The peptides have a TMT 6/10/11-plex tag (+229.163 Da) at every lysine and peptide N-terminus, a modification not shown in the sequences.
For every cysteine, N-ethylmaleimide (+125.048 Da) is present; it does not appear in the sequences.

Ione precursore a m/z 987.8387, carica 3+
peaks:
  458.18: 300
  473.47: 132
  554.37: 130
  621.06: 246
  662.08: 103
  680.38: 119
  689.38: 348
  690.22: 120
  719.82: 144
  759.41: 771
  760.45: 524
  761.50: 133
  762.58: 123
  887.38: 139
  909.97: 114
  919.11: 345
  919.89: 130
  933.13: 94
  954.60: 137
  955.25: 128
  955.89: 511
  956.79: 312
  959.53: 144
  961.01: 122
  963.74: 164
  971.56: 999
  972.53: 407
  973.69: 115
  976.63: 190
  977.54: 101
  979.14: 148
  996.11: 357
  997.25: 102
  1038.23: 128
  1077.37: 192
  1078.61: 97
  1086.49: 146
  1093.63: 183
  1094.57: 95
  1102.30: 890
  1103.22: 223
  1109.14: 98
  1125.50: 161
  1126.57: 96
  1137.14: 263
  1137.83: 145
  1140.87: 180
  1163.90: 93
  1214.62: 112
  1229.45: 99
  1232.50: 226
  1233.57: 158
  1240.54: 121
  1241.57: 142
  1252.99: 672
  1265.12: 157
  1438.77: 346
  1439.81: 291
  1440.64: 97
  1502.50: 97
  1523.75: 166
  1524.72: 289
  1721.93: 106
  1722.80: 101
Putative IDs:
* GFPGTPGQPGPPGFPTPGQAGAPGFPGER | 90%
PTMs: only the fixed ones; Molecular formula: C133[13C]4H198N35[15N]O38; Monoisotopic mass: 2960.4772 Da; Precursor mass error: +5.8 ppm; Share of listed intensity explained: 54%; Bonds covered: 9 of 28; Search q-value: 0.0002; Organism: Mus musculus; Measured neutral mass: 2960.494 Da
Peaks accounted for:
- 458.18: y4
- 621.06: y13 2+
- 689.38: b5
- 690.22: b5 isotope
- 719.82: y15 2+
- 759.41: y7
- 887.38: y9
- 909.97: b17 2+ or y19-H2O 2+
- 919.11: y19 2+
- 971.56: b8
- 972.53: b8 isotope
- 996.11: y21 2+
- 1038.23: b20 2+
- 1086.49: y11
- 1102.30: b22 2+
- 1125.50: b10 or y12-H2O
- 1137.14: y24 2+
- 1240.54: y13
- 1252.99: b25 2+
- 1438.77: y15
- 1439.81: y15 isotope
- 1523.75: b14
- 1721.93: b16
- 1722.80: b16 isotope

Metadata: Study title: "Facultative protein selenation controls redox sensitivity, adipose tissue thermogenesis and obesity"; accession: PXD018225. Species: Mus musculus. Proteolysis was carried out with trypsin. Spectra were acquired by CID fragmentation; the instrument was LTQ Orbitrap Velos. Fragment masses are of low resolution, good to about 0.5 m/z.